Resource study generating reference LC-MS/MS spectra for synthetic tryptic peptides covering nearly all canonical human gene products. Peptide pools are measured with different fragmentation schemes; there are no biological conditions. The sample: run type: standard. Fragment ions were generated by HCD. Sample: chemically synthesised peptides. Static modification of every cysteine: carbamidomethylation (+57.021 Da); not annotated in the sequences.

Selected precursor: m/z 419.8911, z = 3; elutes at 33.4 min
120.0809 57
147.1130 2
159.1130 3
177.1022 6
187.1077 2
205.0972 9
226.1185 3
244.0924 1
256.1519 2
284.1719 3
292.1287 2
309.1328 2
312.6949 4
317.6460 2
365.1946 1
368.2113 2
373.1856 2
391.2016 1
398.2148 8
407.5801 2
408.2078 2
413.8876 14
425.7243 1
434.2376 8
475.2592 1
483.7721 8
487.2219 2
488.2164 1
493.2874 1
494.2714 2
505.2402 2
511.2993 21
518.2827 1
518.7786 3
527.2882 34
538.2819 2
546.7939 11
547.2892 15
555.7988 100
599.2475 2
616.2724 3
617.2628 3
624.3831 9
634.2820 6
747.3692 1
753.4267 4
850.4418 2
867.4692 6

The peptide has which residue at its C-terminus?
Residue: lysine (K).

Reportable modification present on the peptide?
None.

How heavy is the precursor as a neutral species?
With 1.00728 as the proton mass, (m/z − 1.00728) × 3 = 1256.651 Da.

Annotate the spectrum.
[(147.1130, "y1 +K"), (284.1719, "y2 +H"), (398.2148, "y3 +N"), (511.2993, "y4 +L"), (256.1519, "y4++"), (624.3831, "y5 +L"), (312.6949, "y5++"), (753.4267, "y6 +E"), (867.4692, "y7 +N"), (434.2376, "y7++"), (483.7721, "y8++ +V"), (527.2882, "y9++ +S"), (555.7988, "y10++ +G"), (205.0972, "b2 +FG"), (292.1287, "b3 +S"), (391.2016, "b4 +V"), (505.2402, "b5 +N"), (634.2820, "b6 +E"), (747.3692, "b7 +L"), (493.2874, "y4-H2O"), (494.2714, "y4-NH3"), (368.2113, "y6-H2O++"), (850.4418, "y7-NH3"), (425.7243, "y7-NH3++"), (475.2592, "y8-NH3++"), (518.2827, "y9-H2O++"), (518.7786, "y9-NH3++"), (546.7939, "y10-H2O++"), (547.2892, "y10-NH3++"), (373.1856, "b4-H2O"), (488.2164, "b5-NH3"), (616.2724, "b6-H2O"), (617.2628, "b6-NH3"), (177.1022, "a2"), (413.8876, "parent-H2O+++"), (159.1130, "internal SV-CO"), (187.1077, "internal SV"), (244.0924, "internal NE"), (365.1946, "internal LNH"), (120.0809, "immonium F")]

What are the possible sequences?
1. FGSVNELLNHK (0.99)

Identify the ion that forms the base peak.
Ion y10++ is the peak at m/z 555.7988: the last 10 residues (GSVNELLNHK), charge 2+.

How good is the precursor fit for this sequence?
The m/z should be 419.8911 in theory, so the error is +0.1 ppm.

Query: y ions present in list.
y1, y2, y3, y4, y5, y6, y7, y8, y9 and y10.

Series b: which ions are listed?
b2, b3, b4, b5, b6 and b7.